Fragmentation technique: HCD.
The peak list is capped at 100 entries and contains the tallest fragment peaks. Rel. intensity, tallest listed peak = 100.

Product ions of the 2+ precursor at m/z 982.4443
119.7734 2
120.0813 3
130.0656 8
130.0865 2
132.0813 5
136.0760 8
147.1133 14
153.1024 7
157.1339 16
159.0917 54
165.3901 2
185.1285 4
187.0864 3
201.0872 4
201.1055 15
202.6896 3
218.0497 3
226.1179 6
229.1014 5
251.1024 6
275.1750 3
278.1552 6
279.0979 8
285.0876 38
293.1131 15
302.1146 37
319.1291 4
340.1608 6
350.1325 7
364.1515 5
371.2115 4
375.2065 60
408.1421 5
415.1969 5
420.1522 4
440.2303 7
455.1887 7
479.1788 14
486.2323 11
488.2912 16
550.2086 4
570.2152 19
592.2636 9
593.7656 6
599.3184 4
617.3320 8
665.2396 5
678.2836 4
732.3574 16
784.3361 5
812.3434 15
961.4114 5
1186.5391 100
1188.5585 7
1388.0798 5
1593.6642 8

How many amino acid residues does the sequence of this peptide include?
It contains 16 residues.

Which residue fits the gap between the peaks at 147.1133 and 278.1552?
The match is methionine (M): gap 131.0419, residue mass 131.0405.

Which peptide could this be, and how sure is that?
ALWDYEPQNDDELPMK (prob. 99%)

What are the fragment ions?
[(147.1133, "y1"), (278.1552, "y2"), (375.2065, "y3"), (488.2912, "y4"), (617.3320, "y5"), (732.3574, "y6"), (961.4114, "y8"), (1186.5391, "y10"), (593.7656, "y10++"), (1593.6642, "y13"), (185.1285, "b2"), (371.2115, "b3"), (486.2323, "b4"), (130.0865, "y1-NH3"), (599.3184, "y5-H2O"), (157.1339, "a2"), (201.1055, "internal PM-CO"), (226.1179, "internal PQ"), (229.1014, "internal PM"), (251.1024, "internal DY-CO"), (279.0979, "internal DY"), (293.1131, "internal YE"), (302.1146, "internal WD"), (340.1608, "internal PQN"), (408.1421, "internal DYE"), (415.1969, "internal LWD"), (455.1887, "internal PQND"), (570.2152, "internal PQNDD"), (136.0760, "Y immonium"), (159.0917, "W immonium")]

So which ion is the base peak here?
The ion at m/z 1186.5391 is y10, corresponding to the last 10 residues (PQNDDELPMK), charge 1+.